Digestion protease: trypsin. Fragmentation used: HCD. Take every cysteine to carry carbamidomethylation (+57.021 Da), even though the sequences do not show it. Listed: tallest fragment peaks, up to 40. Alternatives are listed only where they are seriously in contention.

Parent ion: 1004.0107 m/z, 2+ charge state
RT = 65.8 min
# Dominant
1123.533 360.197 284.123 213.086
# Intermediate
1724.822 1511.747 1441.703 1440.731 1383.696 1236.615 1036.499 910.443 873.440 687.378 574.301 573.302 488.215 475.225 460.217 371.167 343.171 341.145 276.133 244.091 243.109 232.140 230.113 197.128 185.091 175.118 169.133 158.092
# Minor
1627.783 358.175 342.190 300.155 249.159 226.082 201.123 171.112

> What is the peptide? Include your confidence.
* LGLPDAGFISYGEIVDQGR (confidence 0.99)

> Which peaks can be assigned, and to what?
- y3, 360.197
- internal PD, 213.086
- y10, 1123.533
- internal PDA, 284.123
- y1, 175.118
- internal PDAG, 341.145
- y11, 1236.615
- y8, 873.440
- internal PDAGF, 488.215
- y9, 1036.499
- internal PD-CO, 185.091
- y6, 687.378
- y4, 475.225
- y1-NH3, 158.092
- y2, 232.140
- y5, 574.301
- y14, 1511.747
- internal DQ, 244.091
- internal AGF, 276.133
- y3-NH3, 343.171
- y17-NH3++, 910.443
- y12, 1383.696
- y3-H2O, 342.190
- b2, 171.112
- internal IS, 201.123
- internal GEI, 300.155

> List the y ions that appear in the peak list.
y1, y2, y3, y4, y5, y6, y8, y9, y10, y11, y12 and y14.